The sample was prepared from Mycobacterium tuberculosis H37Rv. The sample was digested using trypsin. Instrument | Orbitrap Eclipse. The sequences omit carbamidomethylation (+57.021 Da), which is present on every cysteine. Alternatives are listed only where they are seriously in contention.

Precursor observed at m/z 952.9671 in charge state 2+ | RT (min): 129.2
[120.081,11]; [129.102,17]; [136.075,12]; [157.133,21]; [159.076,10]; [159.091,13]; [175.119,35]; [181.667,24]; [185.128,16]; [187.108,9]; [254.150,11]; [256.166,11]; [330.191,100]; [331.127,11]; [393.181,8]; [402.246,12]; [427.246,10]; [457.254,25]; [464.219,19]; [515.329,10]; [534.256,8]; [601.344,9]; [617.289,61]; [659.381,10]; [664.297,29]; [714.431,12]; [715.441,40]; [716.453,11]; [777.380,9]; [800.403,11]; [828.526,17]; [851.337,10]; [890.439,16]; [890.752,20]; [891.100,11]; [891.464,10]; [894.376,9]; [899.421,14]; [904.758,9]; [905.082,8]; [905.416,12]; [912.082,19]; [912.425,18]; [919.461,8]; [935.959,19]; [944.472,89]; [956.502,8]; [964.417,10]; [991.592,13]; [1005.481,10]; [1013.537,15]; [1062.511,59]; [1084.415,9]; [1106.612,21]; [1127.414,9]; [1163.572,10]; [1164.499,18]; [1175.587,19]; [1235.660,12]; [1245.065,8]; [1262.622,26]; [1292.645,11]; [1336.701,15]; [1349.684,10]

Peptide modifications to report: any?
No reportable modification.

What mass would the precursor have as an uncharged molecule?
Neutral mass: 1903.920 Da; formula: (m/z − 1.00728) × 2.

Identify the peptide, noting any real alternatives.
AISAGDQSIGDLIAEAMDK
Match probability: 99%

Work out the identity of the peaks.
mz,ion
393.181,y3
464.219,y4
664.297,y6
777.380,y7
1005.481,y9
1062.511,y10
1175.587,y11
1262.622,y12
185.128,b2
129.102,y1-H2O
254.150,b3-H2O
157.133,a2
944.472,precursor-NH3++
331.127,int(DQS)